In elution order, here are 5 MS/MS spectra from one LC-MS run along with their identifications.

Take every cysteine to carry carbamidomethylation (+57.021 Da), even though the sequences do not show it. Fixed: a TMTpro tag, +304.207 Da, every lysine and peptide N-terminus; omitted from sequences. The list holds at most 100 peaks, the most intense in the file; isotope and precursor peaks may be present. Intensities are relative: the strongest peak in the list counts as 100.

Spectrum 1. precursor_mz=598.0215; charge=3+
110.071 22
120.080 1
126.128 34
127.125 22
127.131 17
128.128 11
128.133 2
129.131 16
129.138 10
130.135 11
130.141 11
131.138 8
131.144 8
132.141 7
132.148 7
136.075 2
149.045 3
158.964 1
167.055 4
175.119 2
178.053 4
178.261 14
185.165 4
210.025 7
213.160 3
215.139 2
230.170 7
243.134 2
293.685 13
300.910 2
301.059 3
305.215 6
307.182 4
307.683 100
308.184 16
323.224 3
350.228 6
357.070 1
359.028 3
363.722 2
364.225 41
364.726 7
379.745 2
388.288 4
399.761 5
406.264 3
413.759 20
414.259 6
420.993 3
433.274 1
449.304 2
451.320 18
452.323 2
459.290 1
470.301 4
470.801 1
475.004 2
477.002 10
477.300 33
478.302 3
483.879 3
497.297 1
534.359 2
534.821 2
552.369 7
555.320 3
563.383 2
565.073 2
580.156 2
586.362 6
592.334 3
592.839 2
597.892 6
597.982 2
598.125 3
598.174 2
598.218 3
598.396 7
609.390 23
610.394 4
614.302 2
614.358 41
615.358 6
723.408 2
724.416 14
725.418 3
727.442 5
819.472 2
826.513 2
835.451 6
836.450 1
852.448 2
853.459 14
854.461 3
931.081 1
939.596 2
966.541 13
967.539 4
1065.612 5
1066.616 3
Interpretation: TAHIVLEDGTK
Chance of being right: 0.99
Calculated mass: 1791.0387 Da
Intensity explained: 80%
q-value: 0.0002
Labelled peaks: [(110.071, "H immonium"), (126.128, "reporter"), (127.125, "reporter"), (127.131, "reporter"), (128.128, "reporter"), (128.133, "reporter"), (129.131, "reporter"), (129.138, "reporter"), (130.135, "reporter"), (130.141, "reporter"), (131.138, "reporter"), (131.144, "reporter"), (132.141, "reporter"), (132.148, "reporter"), (185.165, "IV-CO internal"), (213.160, "IV internal"), (215.139, "LE-CO internal"), (243.134, "LE internal"), (305.215, "cleaved tag"), (307.683, "b3++"), (308.184, "b3++ iso1"), (364.225, "b4++"), (364.726, "b4++ iso1"), (406.264, "b1+"), (413.759, "b5++"), (414.259, "b5++ iso1"), (449.304, "a2+"), (451.320, "y1+"), (452.323, "y1+ iso1"), (459.290, "b2-H2O+"), (470.301, "b6++"), (470.801, "b6++ iso1"), (477.300, "b2+"), (478.302, "b2+ iso1"), (534.359, "y2-H2O+"), (534.821, "b7++"), (552.369, "y2+"), (586.362, "a3+"), (592.334, "b8++"), (592.839, "b8++ iso1"), (609.390, "y3+"), (610.394, "y3+ iso1"), (614.358, "b3+"), (615.358, "b3+ iso1"), (724.416, "y4+"), (725.418, "y4+ iso1"), (727.442, "b4+"), (826.513, "b5+"), (835.451, "y5-H2O+"), (836.450, "y5-H2O+ iso1"), (853.459, "y5+"), (854.461, "y5+ iso1"), (939.596, "b6+"), (966.541, "y6+"), (967.539, "y6+ iso1"), (1065.612, "y7+"), (1066.616, "y7+ iso1")]

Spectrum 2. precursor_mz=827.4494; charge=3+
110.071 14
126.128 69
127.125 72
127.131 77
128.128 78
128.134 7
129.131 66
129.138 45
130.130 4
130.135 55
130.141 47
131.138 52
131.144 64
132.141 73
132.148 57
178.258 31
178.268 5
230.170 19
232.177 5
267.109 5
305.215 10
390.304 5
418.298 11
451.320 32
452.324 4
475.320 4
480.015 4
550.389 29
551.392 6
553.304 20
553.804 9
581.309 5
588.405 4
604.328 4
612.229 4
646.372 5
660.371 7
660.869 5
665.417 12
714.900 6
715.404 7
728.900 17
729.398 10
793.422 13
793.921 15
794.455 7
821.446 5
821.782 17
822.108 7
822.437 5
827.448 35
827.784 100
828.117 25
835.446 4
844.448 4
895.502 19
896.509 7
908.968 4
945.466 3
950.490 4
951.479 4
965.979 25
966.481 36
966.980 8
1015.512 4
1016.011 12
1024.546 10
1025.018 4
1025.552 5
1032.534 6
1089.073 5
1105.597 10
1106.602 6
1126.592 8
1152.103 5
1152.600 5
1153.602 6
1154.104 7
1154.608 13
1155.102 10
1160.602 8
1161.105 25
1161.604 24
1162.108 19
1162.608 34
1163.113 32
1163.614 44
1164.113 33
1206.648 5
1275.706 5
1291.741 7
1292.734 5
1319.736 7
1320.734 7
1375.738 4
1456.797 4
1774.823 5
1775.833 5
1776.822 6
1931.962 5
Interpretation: LGLMRDDTLHETEDVK
Chance of being right: 0.99
Calculated mass: 2479.3238 Da
Intensity explained: 75%
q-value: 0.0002
Labelled peaks: [(110.071, "H immonium"), (126.128, "reporter"), (127.125, "reporter"), (127.131, "reporter"), (128.128, "reporter"), (128.134, "reporter"), (129.131, "reporter"), (129.138, "reporter"), (130.130, "reporter"), (130.135, "reporter"), (130.141, "reporter"), (131.138, "reporter"), (131.144, "reporter"), (132.141, "reporter"), (132.148, "reporter"), (267.109, "HE internal"), (305.215, "cleaved tag"), (390.304, "a1+"), (418.298, "b1+"), (451.320, "y1+"), (452.324, "y1+ iso1"), (475.320, "b2+"), (550.389, "y2+"), (551.392, "y2+ iso1"), (553.304, "b7++"), (553.804, "b7++ iso1"), (581.309, "y7++"), (588.405, "b3+"), (660.371, "b9++"), (660.869, "b9++ iso1"), (665.417, "y3+"), (728.900, "b10++"), (729.398, "b10++ iso1"), (793.422, "b11++"), (793.921, "b11++ iso1"), (794.455, "y4+"), (821.446, "parent-H2O+++"), (821.782, "parent-NH3+++"), (827.448, "parent+++"), (827.784, "parent+++ iso1"), (828.117, "parent+++ iso2"), (895.502, "y5+"), (896.509, "y5+ iso1"), (965.979, "b14++"), (966.481, "b14++ iso1"), (966.980, "b14++ iso2"), (1015.512, "b15++"), (1024.546, "y6+"), (1025.552, "y6+ iso1"), (1105.597, "b7+"), (1106.602, "b7+ iso1"), (1206.648, "b8+"), (1291.741, "a9+"), (1292.734, "a9+ iso1"), (1319.736, "b9+"), (1320.734, "b9+ iso1"), (1375.738, "y9+"), (1456.797, "b10+")]

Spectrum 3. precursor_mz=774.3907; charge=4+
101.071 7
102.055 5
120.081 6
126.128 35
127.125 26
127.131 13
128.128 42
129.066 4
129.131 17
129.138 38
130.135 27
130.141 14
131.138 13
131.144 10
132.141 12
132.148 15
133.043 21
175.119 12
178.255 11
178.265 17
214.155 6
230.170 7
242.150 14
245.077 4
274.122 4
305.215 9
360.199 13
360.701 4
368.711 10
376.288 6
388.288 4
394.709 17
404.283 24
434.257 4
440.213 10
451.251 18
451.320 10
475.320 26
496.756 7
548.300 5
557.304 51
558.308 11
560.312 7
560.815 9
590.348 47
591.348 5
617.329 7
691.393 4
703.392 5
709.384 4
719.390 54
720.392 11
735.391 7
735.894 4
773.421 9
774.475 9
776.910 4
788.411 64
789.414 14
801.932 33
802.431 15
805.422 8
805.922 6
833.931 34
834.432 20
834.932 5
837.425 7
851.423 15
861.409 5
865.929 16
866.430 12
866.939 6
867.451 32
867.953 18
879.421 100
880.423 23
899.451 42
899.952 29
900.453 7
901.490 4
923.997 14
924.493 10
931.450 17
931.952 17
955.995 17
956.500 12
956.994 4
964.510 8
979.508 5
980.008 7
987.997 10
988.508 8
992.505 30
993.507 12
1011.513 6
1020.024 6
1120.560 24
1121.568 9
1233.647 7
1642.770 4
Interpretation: VADECIQIMGGM(+15.99)GFM(+15.99)KEPGVER
Chance of being right: 0.99
Calculated mass: 3093.5253 Da
Intensity explained: 72%
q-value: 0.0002
Labelled peaks: [(101.071, "Q immonium"), (102.055, "E immonium"), (120.081, "F immonium"), (126.128, "reporter"), (127.125, "reporter"), (127.131, "reporter"), (128.128, "reporter"), (129.131, "reporter"), (129.138, "reporter"), (130.135, "reporter"), (130.141, "reporter"), (131.138, "reporter"), (131.144, "reporter"), (132.141, "reporter"), (132.148, "reporter"), (133.043, "C(cam) immonium"), (175.119, "y1+"), (214.155, "IQ-CO internal"), (242.150, "IQ internal"), (245.077, "DE internal"), (274.122, "CI internal"), (305.215, "cleaved tag"), (376.288, "a1+"), (404.283, "b1+"), (475.320, "b2+"), (557.304, "y5+"), (558.308, "y5+ iso1"), (590.348, "b3+"), (591.348, "b3+ iso1"), (691.393, "a4+"), (703.392, "y10-CH4SO++"), (709.384, "M(+15.99)KE internal"), (719.390, "b4+"), (720.392, "b4+ iso1"), (735.391, "y10++"), (735.894, "y10++ iso1"), (805.422, "y12-CH4SO++"), (805.922, "y12-CH4SO++ iso1"), (833.931, "y13-CH4SO++"), (834.432, "y13-CH4SO++ iso1"), (834.932, "y13-CH4SO++ iso2"), (837.425, "y12++"), (851.423, "a5+"), (861.409, "b5-H2O+"), (865.929, "y13++"), (866.430, "y13++ iso1"), (866.939, "y13++ iso2"), (879.421, "b5+"), (880.423, "b5+ iso1"), (899.451, "y14-CH4SO++"), (899.952, "y14-CH4SO++ iso1"), (900.453, "y14-CH4SO++ iso2"), (931.450, "y14++"), (931.952, "y14++ iso1"), (955.995, "y15-CH4SO++"), (956.500, "y15-CH4SO++ iso1"), (956.994, "y15-CH4SO++ iso2"), (964.510, "a6+"), (987.997, "y15++"), (992.505, "b6+"), (993.507, "b6+ iso1"), (1120.560, "b7+"), (1121.568, "b7+ iso1"), (1233.647, "b8+")]

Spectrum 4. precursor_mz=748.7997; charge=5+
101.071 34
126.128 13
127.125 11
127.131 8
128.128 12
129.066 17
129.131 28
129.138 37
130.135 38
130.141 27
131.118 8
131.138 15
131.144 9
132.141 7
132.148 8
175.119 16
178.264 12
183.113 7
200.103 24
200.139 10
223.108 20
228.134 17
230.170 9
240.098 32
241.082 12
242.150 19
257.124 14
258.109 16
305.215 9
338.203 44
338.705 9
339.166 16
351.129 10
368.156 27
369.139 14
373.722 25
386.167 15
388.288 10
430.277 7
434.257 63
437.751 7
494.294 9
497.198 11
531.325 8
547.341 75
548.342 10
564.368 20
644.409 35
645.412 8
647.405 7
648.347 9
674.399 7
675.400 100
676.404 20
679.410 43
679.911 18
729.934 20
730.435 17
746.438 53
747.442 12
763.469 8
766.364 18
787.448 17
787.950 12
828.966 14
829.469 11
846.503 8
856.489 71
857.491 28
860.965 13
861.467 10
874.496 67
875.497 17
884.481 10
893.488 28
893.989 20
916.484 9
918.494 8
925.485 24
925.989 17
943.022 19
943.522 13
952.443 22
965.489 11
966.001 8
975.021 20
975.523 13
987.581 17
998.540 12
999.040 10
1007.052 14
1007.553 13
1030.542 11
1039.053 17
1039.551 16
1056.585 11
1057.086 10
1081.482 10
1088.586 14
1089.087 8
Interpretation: ELQAQLQEQQVQVEM(+15.99)DM(+15.99)SKPDLTAALR
Chance of being right: 0.90
Calculated mass: 3738.9418 Da
Intensity explained: 52%
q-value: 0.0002
Labelled peaks: [(101.071, "Q immonium"), (126.128, "reporter"), (127.125, "reporter"), (127.131, "reporter"), (128.128, "reporter"), (129.131, "reporter"), (129.138, "reporter"), (130.135, "reporter"), (130.141, "reporter"), (131.138, "reporter"), (131.144, "reporter"), (132.141, "reporter"), (132.148, "reporter"), (175.119, "y1+"), (305.215, "cleaved tag"), (368.156, "QEQ-H2O internal"), (386.167, "QEQ internal"), (430.277, "y4+"), (434.257, "b1+"), (531.325, "y5+"), (547.341, "b2+"), (548.342, "b2+ iso1"), (644.409, "y6+"), (645.412, "y6+ iso1"), (647.405, "a3+"), (675.400, "b3+"), (676.404, "b3+ iso1"), (679.410, "y10-H2O++"), (679.911, "y10-H2O++ iso1"), (746.438, "b4+"), (747.442, "b4+ iso1"), (846.503, "a5+"), (856.489, "y8+"), (857.491, "y8+ iso1"), (874.496, "b5+"), (875.497, "b5+ iso1"), (987.581, "b6+")]

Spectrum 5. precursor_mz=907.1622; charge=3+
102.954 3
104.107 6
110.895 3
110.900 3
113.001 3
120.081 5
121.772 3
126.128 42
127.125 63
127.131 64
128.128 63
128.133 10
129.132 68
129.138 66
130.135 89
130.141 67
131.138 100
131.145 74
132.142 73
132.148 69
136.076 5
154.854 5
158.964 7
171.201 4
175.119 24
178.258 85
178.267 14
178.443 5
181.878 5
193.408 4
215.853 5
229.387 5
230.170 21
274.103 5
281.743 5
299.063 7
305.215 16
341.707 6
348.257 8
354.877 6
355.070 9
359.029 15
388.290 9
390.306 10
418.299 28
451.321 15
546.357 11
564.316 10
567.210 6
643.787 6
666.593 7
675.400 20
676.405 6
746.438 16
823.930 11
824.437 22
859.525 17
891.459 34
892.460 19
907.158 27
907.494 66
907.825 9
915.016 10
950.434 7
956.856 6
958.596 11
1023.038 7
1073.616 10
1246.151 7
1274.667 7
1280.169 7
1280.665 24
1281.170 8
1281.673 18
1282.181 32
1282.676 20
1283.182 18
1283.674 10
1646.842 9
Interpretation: LQEALVDCYKPTEEFIR
Chance of being right: 0.99
Calculated mass: 2718.4548 Da
Intensity explained: 72%
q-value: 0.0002
Labelled peaks: [(120.081, "F immonium"), (126.128, "reporter"), (127.125, "reporter"), (127.131, "reporter"), (128.128, "reporter"), (128.133, "reporter"), (129.132, "reporter"), (129.138, "reporter"), (130.135, "reporter"), (130.141, "reporter"), (131.138, "reporter"), (131.145, "reporter"), (132.142, "reporter"), (132.148, "reporter"), (136.076, "Y immonium"), (175.119, "y1+"), (305.215, "cleaved tag"), (390.306, "a1+"), (418.299, "b1+"), (546.357, "b2+"), (564.316, "y4+"), (675.400, "b3+"), (676.405, "b3+ iso1"), (746.438, "b4+"), (823.930, "y10++"), (859.525, "b5+"), (891.459, "y7+"), (892.460, "y7+ iso1"), (907.158, "parent+++"), (907.494, "parent+++ iso1"), (907.825, "parent+++ iso2"), (915.016, "b10++"), (958.596, "b6+"), (1023.038, "y14++"), (1073.616, "b7+"), (1646.842, "y10+")]

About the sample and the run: This one is from Mus musculus. Recorded for this sample: material: heart. Digestion enzyme: trypsin. The peptide ions were fragmented by HCD; the mass spectrometer was Orbitrap Fusion Lumos.